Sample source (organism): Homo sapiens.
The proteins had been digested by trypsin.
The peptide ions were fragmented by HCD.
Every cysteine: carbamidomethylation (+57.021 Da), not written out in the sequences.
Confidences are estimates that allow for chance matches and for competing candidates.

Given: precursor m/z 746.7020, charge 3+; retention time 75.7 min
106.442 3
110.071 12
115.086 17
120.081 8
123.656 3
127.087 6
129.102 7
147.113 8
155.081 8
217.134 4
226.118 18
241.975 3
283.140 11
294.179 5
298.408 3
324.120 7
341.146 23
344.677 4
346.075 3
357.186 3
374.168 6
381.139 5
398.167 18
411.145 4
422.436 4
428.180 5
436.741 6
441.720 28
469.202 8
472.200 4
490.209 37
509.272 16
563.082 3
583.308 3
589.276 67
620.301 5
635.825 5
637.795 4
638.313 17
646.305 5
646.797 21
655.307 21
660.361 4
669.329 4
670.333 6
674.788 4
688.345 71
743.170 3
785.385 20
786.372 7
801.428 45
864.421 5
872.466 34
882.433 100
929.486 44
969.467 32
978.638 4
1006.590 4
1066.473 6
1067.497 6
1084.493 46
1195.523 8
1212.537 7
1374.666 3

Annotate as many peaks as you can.
- 110.071: H immonium
- 120.081: F immonium
- 127.087: int GP-CO
- 129.102: y1-H2O
- 147.113: y1
- 155.081: int GP
- 226.118: int PQ
- 283.140: int GPQ
- 294.179: y2
- 341.146: int PQD
- 344.677: b5++
- 374.168: int PFE
- 398.167: int GPQD
- 428.180: int PQDS
- 436.741: b7++
- 441.720: y8++
- 472.200: b3-H2O
- 490.209: b3
- 509.272: y5
- 589.276: b4
- 620.301: y6-H2O
- 638.313: y6
- 646.305: y12-H2O++
- 646.797: y12-NH3++
- 655.307: y12++
- 670.333: b5-H2O
- 688.345: b5
- 785.385: y7
- 801.428: b6
- 864.421: y8-H2O
- 872.466: b7
- 882.433: y8
- 929.486: b8
- 969.467: y9
- 1066.473: y10-H2O
- 1084.493: y10
- 1195.523: y11-NH3

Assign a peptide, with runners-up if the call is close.
[Acetyl]-YFHVVIAGPQDSPFEGGTFK
Match probability: 0.99

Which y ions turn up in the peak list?
y1, y2, y5, y6, y7, y8, y9, y10 and y12.

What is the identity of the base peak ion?
m/z 882.433 is y8: the last 8 residues (PFEGGTFK), charge 1+.

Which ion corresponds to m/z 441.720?
At m/z 441.720: y8++, corresponding to the last 8 residues (PFEGGTFK), charge 2+.